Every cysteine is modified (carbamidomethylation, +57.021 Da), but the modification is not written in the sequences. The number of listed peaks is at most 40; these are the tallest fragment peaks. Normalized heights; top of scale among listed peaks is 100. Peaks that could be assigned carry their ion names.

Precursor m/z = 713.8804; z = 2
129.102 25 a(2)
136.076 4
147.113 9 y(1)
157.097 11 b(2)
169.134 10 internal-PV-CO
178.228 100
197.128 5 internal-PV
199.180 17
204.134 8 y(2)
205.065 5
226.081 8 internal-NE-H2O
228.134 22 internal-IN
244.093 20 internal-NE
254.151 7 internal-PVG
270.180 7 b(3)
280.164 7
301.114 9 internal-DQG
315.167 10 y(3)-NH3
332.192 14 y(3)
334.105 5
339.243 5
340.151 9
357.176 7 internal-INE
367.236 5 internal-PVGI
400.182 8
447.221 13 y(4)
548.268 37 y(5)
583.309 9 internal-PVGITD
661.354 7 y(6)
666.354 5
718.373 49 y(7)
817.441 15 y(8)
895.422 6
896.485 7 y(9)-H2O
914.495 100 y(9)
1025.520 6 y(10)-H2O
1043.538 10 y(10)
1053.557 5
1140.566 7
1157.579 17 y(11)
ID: GVINEPVGITDQGK
Confidence: 0.99
Molecular formula: C61H103N17O22
Monoisotopic mass: 1425.7464 Da
Bonds covered: 12 of 13
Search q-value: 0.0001
Precursor neutral mass: 1425.746 Da

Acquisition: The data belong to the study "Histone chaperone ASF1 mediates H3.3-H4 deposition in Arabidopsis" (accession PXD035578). The sample was taken from Arabidopsis thaliana. Experimental condition: strain: Col-0; method: IP-MS, 140 min gradient, Orbitrap. The digestion used trypsin. Which fragmentation method? HCD.